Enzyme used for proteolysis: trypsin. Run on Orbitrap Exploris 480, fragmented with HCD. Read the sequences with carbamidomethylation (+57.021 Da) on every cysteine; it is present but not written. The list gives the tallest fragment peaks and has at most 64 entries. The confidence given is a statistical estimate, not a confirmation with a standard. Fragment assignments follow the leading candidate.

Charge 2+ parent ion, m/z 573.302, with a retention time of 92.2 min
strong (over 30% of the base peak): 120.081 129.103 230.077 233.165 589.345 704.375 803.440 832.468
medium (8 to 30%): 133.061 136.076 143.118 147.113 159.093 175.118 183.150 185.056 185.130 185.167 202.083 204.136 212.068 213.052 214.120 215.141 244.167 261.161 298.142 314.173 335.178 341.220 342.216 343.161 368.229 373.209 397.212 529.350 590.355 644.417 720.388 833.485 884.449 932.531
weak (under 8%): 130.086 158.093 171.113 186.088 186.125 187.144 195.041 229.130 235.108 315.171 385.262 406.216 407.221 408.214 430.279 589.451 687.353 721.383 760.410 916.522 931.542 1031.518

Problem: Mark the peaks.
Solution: 175.118 [y1 +R]; 589.345 [y5]; 704.375 [y6 +N[Deamidated]]; 803.440 [y7 +V]; 916.522 [y8 +L]; 230.077 [b2 +DN]; 343.161 [b3 +L]; 158.093 [y1-NH3]; 368.229 [y3-NH3]; 212.068 [b2-H2O]; 213.052 [b2-NH3]; 202.083 [a2]; 120.081 [imm F]

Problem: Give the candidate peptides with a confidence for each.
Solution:
  DNLVN[Deamidated]GFPLR - near certain

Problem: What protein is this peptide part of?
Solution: Peptidase M16-like protein (Probable peptidase signal peptide protein) (Rmet_0283, Q1LRQ7), residues 383 to 392.

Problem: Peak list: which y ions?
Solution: y1, y5, y6, y7 and y8.

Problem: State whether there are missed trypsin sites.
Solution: No site was missed.